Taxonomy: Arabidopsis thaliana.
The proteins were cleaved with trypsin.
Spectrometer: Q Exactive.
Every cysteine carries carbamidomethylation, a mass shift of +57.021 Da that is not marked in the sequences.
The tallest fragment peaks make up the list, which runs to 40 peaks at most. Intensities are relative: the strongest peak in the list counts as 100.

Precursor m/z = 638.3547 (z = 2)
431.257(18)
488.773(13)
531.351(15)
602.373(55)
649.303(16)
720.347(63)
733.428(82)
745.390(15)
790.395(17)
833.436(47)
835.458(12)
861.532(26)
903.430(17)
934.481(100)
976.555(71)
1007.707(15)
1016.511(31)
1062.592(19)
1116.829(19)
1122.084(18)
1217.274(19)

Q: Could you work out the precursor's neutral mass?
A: Mass (neutral) 1274.695 Da, computed as (m/z − 1.00728) × 2.

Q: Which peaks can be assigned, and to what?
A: {"y8^2+": 431.26, "y9^2+": 488.77, "y5": 531.35, "y7": 733.43, "y8": 861.53, "b9": 903.43, "y9": 976.56, "b10": 1016.51}

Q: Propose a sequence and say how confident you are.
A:
#1 ADIDKMATGLIK [99%]

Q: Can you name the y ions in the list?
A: y5, y7, y8 and y9.

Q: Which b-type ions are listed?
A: b9 and b10.